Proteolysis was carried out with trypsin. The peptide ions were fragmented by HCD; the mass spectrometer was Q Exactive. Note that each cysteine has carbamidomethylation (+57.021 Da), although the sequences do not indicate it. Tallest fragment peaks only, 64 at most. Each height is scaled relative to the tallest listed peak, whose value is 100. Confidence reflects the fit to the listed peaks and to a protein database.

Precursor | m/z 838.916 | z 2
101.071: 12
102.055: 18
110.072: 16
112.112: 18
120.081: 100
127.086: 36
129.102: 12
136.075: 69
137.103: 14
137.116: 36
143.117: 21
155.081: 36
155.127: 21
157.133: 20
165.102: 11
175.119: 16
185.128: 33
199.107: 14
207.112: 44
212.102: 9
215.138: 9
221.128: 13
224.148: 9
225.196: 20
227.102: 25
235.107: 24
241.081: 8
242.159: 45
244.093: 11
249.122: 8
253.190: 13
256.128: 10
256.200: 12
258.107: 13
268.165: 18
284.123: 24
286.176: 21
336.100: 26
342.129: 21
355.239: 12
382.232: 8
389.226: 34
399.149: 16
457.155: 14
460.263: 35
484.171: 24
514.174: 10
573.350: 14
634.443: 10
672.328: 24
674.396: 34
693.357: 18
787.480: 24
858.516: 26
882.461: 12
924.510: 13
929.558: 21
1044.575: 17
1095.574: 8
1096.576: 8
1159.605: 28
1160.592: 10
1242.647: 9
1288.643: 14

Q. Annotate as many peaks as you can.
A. {"imm. E": 102.055, "imm. F": 120.081, "int(GP-CO)": 127.086, "imm. Y": 136.075, "y1-H2O": 137.116, "int(GP)": 155.081, "y1": 155.127, "int(AI-CO)": 157.133, "int(AI)": 185.128, "int(PE-CO)": 199.107, "a2": 207.112, "int(IT)": 215.138, "y2-H2O": 224.148, "int(PE)": 227.102, "b2": 235.107, "y2": 242.159, "int(DAA)": 258.107, "int(AIT-H2O)": 268.165, "int(GPE)": 284.123, "int(AIT)": 286.176, "int(PED)": 342.129, "y3": 389.226, "int(GPED)": 399.149, "int(PEDD)": 457.155, "y4": 460.263, "y5": 573.350, "y6": 674.396, "y13²⁺": 693.357, "y7": 787.480, "y8": 858.516, "y9": 929.558, "y10": 1044.575, "y11": 1159.605, "y12": 1288.643}

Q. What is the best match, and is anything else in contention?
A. YAGPEDDAAITLAFSK[Label:13C(6)15N(2)]
Probability correct: 0.99

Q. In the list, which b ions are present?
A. b2.

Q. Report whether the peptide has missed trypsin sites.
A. Missed sites: 0.

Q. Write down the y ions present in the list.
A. y1, y2, y3, y4, y5, y6, y7, y8, y9, y10, y11, y12 and y13.

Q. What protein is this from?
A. DNA topoisomerase 2-beta (TOP2B, Q02880), residues 661 to 676.